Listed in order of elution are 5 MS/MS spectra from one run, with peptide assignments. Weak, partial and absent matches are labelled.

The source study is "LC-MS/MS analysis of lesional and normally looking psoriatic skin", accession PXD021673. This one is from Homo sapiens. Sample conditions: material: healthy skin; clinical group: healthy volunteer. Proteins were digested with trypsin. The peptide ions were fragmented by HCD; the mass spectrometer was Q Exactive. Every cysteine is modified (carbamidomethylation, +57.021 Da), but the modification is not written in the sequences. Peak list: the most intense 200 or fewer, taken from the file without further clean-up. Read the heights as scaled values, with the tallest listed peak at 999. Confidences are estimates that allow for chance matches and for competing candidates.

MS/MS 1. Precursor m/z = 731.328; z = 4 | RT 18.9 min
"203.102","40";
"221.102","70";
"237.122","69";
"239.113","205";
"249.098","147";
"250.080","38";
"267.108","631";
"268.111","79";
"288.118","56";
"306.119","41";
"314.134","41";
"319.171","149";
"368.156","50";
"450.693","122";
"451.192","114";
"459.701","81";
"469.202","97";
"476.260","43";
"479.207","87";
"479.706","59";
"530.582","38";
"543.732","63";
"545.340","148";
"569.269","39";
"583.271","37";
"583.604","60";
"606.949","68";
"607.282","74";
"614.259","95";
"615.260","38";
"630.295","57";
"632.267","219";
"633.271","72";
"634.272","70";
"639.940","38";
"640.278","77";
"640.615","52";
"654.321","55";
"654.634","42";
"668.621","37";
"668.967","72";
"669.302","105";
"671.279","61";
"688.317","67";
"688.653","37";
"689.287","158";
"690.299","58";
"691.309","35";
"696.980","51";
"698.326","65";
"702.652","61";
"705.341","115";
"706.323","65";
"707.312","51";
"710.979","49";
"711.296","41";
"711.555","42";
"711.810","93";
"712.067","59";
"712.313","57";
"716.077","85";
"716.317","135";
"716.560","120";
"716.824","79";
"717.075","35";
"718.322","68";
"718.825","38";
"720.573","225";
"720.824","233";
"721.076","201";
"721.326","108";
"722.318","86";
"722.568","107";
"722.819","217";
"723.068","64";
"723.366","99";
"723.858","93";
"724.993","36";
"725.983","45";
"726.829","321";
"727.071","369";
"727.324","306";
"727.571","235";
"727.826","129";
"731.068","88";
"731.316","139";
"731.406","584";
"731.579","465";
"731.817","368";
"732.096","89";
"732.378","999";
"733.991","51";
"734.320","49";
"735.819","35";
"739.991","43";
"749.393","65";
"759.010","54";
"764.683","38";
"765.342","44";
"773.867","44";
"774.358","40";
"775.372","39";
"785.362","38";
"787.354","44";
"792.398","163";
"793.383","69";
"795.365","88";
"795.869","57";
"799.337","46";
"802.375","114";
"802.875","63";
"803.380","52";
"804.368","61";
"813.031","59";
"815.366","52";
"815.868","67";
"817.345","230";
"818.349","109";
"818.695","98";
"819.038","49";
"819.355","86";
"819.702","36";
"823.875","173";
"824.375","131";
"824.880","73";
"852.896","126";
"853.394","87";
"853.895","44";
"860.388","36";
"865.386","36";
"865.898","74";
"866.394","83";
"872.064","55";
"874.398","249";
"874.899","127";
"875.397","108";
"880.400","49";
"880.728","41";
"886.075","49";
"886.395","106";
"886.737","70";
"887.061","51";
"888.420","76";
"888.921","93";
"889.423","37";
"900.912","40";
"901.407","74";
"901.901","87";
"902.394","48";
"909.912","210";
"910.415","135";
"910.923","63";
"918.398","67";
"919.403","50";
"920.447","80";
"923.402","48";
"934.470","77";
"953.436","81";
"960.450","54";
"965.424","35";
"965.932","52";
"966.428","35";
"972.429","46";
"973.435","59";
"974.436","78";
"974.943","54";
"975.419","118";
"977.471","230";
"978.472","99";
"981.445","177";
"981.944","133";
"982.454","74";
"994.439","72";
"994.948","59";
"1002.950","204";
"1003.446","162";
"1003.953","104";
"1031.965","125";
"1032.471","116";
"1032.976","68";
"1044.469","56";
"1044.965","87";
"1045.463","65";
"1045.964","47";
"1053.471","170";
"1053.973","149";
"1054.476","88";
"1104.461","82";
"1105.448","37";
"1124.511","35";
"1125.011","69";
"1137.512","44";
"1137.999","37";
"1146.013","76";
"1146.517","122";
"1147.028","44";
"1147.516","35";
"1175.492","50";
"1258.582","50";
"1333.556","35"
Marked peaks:
y3 319.17
y4 476.26
y7 792.40
y8 920.45
y9 977.47
y12 1258.58
y13 2+ 698.33
y14 2+ 726.83
y15 2+ 795.37
y15 3+ 530.58
y16 2+ 823.88
y17 2+ 874.40
y17 3+ 583.27
y18 2+ 909.91
y18 3+ 606.95
y19 2+ 974.44
y20 2+ 1002.95
y20 3+ 668.97
y21 2+ 1053.47
y21 3+ 702.65
y23 2+ 1146.01
y24 3+ 818.70
y26 3+ 886.08
b2 267.11
b3 368.16
b4 469.20
b5 632.27
b6 689.29
b7 817.35
b8 918.40
b8 2+ 459.70
b9 975.42
b10 1104.46
b11 1175.49
b13 1333.56
b14 2+ 735.82
y7-NH3 775.37
y9-NH3 960.45
y14-NH3 2+ 718.32
y16-NH3 2+ 815.37
y17-H2O 2+ 865.39
y18-H2O 2+ 900.91
y18-NH3 2+ 901.41
y19-H2O 2+ 965.42
y19-NH3 2+ 965.93
y20-NH3 2+ 994.44
y21-H2O 2+ 1044.47
y21-NH3 2+ 1044.97
y23-NH3 2+ 1137.51
b2-H2O 249.10
b5-H2O 614.26
b6-H2O 671.28
b7-H2O 799.34
b8-H2O 2+ 450.69
b9-H2O 2+ 479.21
b10-H2O 2+ 543.73
a2 239.11
precursor-NH3 4+ 727.07
internal TT 203.10
internal TGE 288.12
b2 iso1 268.11
b8-H2O 2+ iso1 451.19
b9-H2O 2+ iso1 479.71
y17 3+ iso1 583.60
y18 3+ iso1 607.28
b5-H2O iso1 615.26
b5 iso1 633.27
y20 3+ iso1 669.30
y14-NH3 2+ iso1 718.83
precursor-NH3 4+ iso1 727.32
precursor-NH3 4+ iso2 727.57
precursor-NH3 4+ iso3 727.83
y15 2+ iso1 795.87
y16-NH3 2+ iso1 815.87
b7 iso1 818.35
b7 iso2 819.36
y16 2+ iso1 824.38
y16 2+ iso2 824.88
y17 2+ iso1 874.90
y17 2+ iso2 875.40
y18-NH3 2+ iso1 901.90
y18 2+ iso1 910.42
y18 2+ iso2 910.92
b8 iso1 919.40
y19-NH3 2+ iso1 966.43
y19 2+ iso1 974.94
y9 iso1 978.47
y20-NH3 2+ iso1 994.95
y20 2+ iso1 1003.45
y20 2+ iso2 1003.95
y21-NH3 2+ iso1 1045.46
y21-NH3 2+ iso2 1045.96
y21 2+ iso1 1053.97
y21 2+ iso2 1054.48
y23 2+ iso1 1146.52
y23 2+ iso2 1147.03
Putative peptide: HETTYGQTGEATGHGHSGHGQSTQR(cit)GSR - 85%
Formula: C116H176N44O46
Calculated mass: 2921.2785 Da
Neutral mass: 2921.283 Da
Residues the ladder does not order: H1-E2, S17-H19, S22-Q24, G26-R28

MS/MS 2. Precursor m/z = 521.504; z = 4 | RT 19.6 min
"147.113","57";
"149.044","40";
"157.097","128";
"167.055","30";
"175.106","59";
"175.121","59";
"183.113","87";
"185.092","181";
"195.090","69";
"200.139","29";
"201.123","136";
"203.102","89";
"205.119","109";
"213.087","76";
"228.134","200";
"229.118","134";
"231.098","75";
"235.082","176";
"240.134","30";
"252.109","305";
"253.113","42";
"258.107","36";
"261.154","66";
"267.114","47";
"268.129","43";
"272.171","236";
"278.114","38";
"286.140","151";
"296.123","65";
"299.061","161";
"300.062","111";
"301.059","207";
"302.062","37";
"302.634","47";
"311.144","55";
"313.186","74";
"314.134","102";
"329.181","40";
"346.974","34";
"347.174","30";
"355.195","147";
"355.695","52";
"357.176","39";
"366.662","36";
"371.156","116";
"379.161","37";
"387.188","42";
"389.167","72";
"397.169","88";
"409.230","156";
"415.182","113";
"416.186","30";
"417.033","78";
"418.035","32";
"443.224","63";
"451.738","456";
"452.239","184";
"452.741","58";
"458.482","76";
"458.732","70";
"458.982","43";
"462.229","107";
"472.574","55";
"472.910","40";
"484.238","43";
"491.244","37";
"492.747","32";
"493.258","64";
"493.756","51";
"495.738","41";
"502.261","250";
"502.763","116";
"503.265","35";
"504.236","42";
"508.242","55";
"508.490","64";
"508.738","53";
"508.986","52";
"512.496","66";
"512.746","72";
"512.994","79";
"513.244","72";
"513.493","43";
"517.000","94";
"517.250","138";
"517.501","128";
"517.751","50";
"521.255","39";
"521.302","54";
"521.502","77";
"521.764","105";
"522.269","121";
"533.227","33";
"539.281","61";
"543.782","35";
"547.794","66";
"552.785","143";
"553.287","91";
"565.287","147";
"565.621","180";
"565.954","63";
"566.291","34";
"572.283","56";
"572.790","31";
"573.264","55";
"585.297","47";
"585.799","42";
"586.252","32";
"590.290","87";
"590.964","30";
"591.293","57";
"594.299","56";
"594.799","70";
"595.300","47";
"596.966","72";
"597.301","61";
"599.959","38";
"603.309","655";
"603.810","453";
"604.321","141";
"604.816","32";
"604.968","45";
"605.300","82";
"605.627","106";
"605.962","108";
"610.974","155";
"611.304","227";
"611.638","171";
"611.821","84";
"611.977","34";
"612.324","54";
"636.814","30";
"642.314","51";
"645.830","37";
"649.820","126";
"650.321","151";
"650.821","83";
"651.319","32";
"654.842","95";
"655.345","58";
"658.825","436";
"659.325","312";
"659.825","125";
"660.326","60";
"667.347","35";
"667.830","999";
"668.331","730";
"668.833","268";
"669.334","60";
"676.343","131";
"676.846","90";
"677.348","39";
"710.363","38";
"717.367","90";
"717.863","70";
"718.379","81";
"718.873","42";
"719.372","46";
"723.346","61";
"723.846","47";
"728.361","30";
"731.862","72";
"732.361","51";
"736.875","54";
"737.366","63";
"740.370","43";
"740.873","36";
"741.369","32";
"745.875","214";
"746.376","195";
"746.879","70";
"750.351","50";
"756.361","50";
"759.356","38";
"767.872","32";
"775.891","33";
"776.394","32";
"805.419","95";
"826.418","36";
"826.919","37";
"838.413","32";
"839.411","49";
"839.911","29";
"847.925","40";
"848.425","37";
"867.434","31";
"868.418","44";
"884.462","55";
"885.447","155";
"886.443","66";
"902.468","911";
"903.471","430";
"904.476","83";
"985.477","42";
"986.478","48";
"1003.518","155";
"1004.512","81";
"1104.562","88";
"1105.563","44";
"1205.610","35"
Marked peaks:
y1 175.12
y2 272.17
y3 409.23
y3 2+ 205.12
y6 2+ 355.20
y8 2+ 491.24
y9 2+ 547.79
y10 2+ 611.82
y11 2+ 676.34
y12 2+ 740.37
y13 2+ 775.89
y15 2+ 847.93
y15 3+ 565.62
y16 3+ 611.30
b2 252.11
b3 389.17
b3 2+ 195.09
b5 533.23
b5 2+ 267.11
b6 2+ 302.63
b7 2+ 366.66
y9-NH3 2+ 539.28
y10-NH3 1205.61
y10-NH3 2+ 603.31
y11-H2O 2+ 667.35
y11-NH3 2+ 667.83
y12-NH3 2+ 731.86
y15-NH3 2+ 839.41
b2-NH3 235.08
b3-H2O 371.16
b5-H2O 2+ 258.11
b6-H2O 586.25
precursor-H2O 4+ 517.00
precursor-NH3 4+ 517.25
precursor 4+ 521.50
internal DGSR 416.19
internal LR(cit)DG 443.22
b2 iso1 253.11
y6 2+ iso1 355.70
precursor-NH3 4+ iso1 517.50
precursor-NH3 4+ iso2 517.75
y15 3+ iso1 565.95
y15 3+ iso2 566.29
y10-NH3 2+ iso1 603.81
y16 3+ iso1 611.64
y16 3+ iso2 611.98
y10 2+ iso1 612.32
y11-NH3 2+ iso1 668.33
y11-NH3 2+ iso2 668.83
y11-NH3 2+ iso3 669.33
y11 2+ iso1 676.85
y11 2+ iso2 677.35
y12-NH3 2+ iso1 732.36
y12 2+ iso1 740.87
y12 2+ iso2 741.37
y13 2+ iso1 776.39
y15-NH3 2+ iso1 839.91
y15 2+ iso1 848.43
Putative peptide: NHHGSAQEQLR(cit)DGSRHPR - 50% or NHHGSAQEQ(deam)LRDGSRHPR - 20% or NHHGSAQEQLRDGSR(cit)HPR - 15%
Neutral mass: 2081.987 Da

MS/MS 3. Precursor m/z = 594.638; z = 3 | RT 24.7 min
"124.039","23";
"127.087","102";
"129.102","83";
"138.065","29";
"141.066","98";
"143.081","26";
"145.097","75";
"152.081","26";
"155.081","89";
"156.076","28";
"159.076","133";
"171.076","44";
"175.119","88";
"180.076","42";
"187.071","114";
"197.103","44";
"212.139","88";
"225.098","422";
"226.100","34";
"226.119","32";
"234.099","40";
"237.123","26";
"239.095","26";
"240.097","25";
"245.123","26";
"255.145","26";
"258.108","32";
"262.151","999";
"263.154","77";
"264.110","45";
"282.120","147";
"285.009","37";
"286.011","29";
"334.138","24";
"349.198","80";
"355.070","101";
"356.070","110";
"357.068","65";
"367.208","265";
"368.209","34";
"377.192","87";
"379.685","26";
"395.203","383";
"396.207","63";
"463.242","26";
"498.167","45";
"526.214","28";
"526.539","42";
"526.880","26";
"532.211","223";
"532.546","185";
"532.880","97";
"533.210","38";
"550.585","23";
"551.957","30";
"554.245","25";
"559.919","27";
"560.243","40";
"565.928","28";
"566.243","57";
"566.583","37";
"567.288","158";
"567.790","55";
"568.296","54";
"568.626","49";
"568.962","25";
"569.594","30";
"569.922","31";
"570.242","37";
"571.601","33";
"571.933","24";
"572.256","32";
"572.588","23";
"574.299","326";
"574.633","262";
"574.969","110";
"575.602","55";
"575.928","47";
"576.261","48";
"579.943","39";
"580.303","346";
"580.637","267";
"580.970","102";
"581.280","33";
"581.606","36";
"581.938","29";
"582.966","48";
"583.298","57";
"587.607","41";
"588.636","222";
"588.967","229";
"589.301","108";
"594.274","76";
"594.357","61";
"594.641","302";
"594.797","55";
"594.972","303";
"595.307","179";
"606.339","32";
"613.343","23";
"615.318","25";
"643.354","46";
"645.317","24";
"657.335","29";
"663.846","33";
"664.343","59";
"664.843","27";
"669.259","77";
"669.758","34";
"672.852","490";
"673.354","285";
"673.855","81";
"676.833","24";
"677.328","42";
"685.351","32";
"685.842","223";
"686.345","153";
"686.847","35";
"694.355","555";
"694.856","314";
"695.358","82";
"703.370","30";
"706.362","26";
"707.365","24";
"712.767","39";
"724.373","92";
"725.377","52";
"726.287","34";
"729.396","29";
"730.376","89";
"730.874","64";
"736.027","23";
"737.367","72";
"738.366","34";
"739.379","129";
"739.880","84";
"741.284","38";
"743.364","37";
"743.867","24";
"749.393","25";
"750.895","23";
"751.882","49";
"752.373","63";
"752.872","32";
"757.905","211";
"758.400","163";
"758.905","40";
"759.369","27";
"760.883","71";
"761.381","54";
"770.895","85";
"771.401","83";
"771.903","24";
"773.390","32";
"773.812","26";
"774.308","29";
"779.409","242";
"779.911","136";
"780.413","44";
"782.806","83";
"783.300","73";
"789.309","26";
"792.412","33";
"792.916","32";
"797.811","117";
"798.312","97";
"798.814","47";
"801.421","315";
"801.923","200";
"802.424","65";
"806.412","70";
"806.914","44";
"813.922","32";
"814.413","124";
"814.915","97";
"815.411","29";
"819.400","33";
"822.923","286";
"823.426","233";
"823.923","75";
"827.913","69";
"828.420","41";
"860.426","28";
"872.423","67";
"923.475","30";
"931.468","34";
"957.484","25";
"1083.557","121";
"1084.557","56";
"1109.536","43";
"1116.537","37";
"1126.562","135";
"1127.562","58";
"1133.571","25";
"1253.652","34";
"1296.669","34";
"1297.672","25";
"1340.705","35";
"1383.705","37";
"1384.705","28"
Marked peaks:
y1 175.12
y2 262.15
y11 1133.57
y11 2+ 567.29
y13 2+ 694.36
y14 2+ 750.90
y15 2+ 779.41
y16 2+ 822.92
b2 225.10
b3 282.12
b4 395.20
b7 706.36
b14 2+ 703.37
b15 2+ 760.88
y2-NH3 245.12
y5-NH3 615.32
y7-NH3 773.39
y8-NH3 860.43
y11-NH3 1116.54
y13-H2O 2+ 685.35
y13-NH3 2+ 685.84
y15-NH3 2+ 770.90
y16-H2O 2+ 813.92
y16-NH3 2+ 814.41
b3-H2O 264.11
b4-H2O 377.19
b15-H2O 2+ 751.88
b15-NH3 2+ 752.37
a2 197.10
a4 367.21
precursor-H2O 3+ 588.64
precursor 3+ 594.64
internal AS-H2O 141.07
internal AS 159.08
internal PR(cit) 255.15
b2 iso1 226.10
y2 iso1 263.15
a4 iso1 368.21
b4 iso1 396.21
y11 2+ iso1 567.79
y11 2+ iso2 568.30
precursor-H2O 3+ iso1 588.97
precursor-H2O 3+ iso2 589.30
precursor 3+ iso1 594.97
precursor 3+ iso2 595.31
y13-NH3 2+ iso1 686.35
y13-NH3 2+ iso2 686.85
y13 2+ iso1 694.86
y13 2+ iso2 695.36
b15-NH3 2+ iso1 752.87
b15 2+ iso1 761.38
y15-NH3 2+ iso1 771.40
y15-NH3 2+ iso2 771.90
y15 2+ iso1 779.91
y15 2+ iso2 780.41
y16-NH3 2+ iso1 814.92
y16-NH3 2+ iso2 815.41
y16 2+ iso1 823.43
y16 2+ iso2 823.92
Putative peptide: HSGIPR(cit)GQASSAVRDSR - 90%
Formula: C71H120N28O26
Calculated mass: 1780.8929 Da
Neutral mass: 1780.892 Da
Residues the ladder does not order: P5-R6, Q8-R14

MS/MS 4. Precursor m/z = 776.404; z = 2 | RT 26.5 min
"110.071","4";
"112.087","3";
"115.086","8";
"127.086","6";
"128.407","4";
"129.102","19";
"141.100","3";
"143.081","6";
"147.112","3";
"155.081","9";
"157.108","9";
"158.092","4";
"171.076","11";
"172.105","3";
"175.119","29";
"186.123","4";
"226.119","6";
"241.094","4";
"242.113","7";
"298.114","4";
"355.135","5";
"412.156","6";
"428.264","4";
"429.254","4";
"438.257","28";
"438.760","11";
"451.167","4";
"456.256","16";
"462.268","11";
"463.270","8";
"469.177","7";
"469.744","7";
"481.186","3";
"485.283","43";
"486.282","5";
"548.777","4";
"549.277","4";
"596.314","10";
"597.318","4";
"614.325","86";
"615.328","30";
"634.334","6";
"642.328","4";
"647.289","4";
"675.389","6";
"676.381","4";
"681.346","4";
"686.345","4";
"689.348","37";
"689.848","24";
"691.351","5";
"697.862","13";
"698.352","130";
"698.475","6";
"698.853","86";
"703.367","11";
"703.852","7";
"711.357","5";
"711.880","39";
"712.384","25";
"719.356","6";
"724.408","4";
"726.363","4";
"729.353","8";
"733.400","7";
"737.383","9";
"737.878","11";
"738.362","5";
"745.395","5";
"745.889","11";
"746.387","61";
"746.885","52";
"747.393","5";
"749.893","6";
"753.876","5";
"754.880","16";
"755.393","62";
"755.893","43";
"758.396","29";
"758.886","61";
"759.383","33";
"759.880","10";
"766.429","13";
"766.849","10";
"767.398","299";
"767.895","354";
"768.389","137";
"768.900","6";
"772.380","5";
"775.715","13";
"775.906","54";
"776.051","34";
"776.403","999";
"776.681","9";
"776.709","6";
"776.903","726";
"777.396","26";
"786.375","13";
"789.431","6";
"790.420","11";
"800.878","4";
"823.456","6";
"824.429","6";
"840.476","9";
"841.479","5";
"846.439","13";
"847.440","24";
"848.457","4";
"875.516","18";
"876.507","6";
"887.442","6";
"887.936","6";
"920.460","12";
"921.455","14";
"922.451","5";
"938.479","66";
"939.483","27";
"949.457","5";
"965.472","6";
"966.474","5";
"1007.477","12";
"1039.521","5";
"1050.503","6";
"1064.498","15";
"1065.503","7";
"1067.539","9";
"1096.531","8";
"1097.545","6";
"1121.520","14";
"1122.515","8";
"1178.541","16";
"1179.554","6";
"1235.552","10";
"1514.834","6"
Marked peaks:
y1 175.12
y4 428.26
y5 485.28
y6 614.33
y7 729.35
y8 786.38
y10 1039.52
y11 2+ 548.78
y14 2+ 711.88
b4 456.26
b7 766.43
b8 823.46
b9 938.48
b9 2+ 469.74
b14 2+ 689.35
y1-H2O 157.11
y1-NH3 158.09
y14-NH3 2+ 703.37
b9-H2O 920.46
b9-NH3 921.46
b10-NH3 1050.50
precursor-H2O 2+ 767.40
precursor-NH3 2+ 767.90
precursor 2+ 776.40
internal GP-CO 127.09
internal GP 155.08
R-NH3 immonium 112.09
y5 iso1 486.28
y11 2+ iso1 549.28
y6 iso1 615.33
b14 2+ iso1 689.85
y14 2+ iso1 712.38
precursor-NH3 2+ iso1 768.39
precursor 2+ iso1 776.90
b9-NH3 iso1 922.45
b9 iso1 939.48
Putative peptide: EGLRGPRGDQ(deam)GPVGR - 99%
Formula: C63H106N24O22
Calculated mass: 1550.7914 Da
Neutral mass: 1550.793 Da
Residues the ladder does not order: G2-R4, P6-R7, P12-G14

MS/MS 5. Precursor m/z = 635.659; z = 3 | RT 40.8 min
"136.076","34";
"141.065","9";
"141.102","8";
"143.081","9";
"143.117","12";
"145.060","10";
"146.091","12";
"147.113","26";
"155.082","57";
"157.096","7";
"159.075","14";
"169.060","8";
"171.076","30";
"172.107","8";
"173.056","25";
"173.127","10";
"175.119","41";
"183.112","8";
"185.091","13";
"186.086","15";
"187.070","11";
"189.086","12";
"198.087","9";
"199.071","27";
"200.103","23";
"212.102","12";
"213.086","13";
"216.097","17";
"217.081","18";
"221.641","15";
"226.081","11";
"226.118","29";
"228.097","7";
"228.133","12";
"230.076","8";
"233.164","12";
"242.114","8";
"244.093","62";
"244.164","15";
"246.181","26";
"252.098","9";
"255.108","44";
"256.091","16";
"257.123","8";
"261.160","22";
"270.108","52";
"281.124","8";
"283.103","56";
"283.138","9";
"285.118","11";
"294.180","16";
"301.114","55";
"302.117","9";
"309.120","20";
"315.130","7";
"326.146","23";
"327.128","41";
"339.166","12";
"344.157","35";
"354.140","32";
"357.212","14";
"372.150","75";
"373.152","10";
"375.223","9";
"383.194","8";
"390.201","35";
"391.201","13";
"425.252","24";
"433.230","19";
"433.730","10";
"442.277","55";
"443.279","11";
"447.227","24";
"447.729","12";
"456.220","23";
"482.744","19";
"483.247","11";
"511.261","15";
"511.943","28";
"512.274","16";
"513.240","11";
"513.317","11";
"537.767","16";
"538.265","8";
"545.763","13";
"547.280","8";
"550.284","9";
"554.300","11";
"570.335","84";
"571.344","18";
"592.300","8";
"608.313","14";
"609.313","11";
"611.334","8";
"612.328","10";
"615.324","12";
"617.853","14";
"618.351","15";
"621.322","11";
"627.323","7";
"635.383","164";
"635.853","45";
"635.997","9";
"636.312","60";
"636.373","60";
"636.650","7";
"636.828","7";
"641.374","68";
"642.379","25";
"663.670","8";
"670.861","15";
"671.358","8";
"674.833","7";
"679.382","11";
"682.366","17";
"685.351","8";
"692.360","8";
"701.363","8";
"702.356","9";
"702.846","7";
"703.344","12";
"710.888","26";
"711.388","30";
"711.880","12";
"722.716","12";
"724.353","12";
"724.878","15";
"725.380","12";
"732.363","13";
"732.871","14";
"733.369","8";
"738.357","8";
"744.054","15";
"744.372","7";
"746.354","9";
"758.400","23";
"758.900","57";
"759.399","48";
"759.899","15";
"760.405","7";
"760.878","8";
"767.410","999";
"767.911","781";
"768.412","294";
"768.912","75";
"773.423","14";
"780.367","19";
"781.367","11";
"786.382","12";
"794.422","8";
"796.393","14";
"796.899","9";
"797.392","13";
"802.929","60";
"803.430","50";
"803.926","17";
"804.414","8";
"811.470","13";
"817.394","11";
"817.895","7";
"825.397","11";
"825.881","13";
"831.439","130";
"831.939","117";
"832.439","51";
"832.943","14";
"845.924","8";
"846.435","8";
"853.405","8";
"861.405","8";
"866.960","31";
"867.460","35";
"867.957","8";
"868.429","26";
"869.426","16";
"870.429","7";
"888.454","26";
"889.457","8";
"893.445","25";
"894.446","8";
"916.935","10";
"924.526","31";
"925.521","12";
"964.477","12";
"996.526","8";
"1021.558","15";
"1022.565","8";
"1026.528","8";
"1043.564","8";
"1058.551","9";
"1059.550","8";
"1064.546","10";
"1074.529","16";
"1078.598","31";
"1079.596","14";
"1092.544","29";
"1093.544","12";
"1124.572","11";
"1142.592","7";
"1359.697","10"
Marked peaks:
y1 175.12
y4 442.28
y4 2+ 221.64
y5 513.32
y6 570.34
y7 641.37
y9 811.47
y10 924.53
y12 1078.60
y13 2+ 617.85
y15 2+ 710.89
y16 2+ 767.41
y17 2+ 802.93
y18 2+ 831.44
y19 2+ 866.96
b2 173.06
b3 244.09
b4 301.11
b5 372.15
y4-NH3 425.25
y16-H2O 2+ 758.40
y16-NH3 2+ 758.90
y17-NH3 2+ 794.42
b3-H2O 226.08
b4-H2O 283.10
b5-H2O 354.14
a2 145.06
a3 216.10
a5 344.16
internal P(ox)G-CO 143.08
internal GP 155.08
internal AP(ox)-CO 157.10
internal DA-CO 159.08
internal P(ox)G 171.08
internal AP(ox) 185.09
internal DA 187.07
internal AGA 200.10
internal GAP 226.12
internal GAP(ox) 242.11
internal GAPG 283.14
internal DAGA 315.13
internal P(ox)GER 456.22
internal P(ox)GERG 513.24
b4 iso1 302.12
b5 iso1 373.15
y4 iso1 443.28
y6 iso1 571.34
y13 2+ iso1 618.35
y7 iso1 642.38
y15 2+ iso1 711.39
y16-NH3 2+ iso1 759.40
y16-NH3 2+ iso2 759.90
y16-NH3 2+ iso3 760.41
y16 2+ iso1 767.91
y16 2+ iso2 768.41
y16 2+ iso3 768.91
y17 2+ iso1 803.43
y17 2+ iso2 803.93
y18 2+ iso1 831.94
y18 2+ iso2 832.44
y18 2+ iso3 832.94
y19 2+ iso1 867.46
y19 2+ iso2 867.96
y10 iso1 925.52
y12 iso1 1079.60
Putative peptide: GDAGAP(ox)GERGPP(ox)GLAGAPGLR - 90%
Formula: C79H129N27O28
Calculated mass: 1903.9500 Da
Neutral mass: 1903.955 Da
Residues the ladder does not order: G1-D2, G7-E8, G10-P11, G13-L14, P18-L20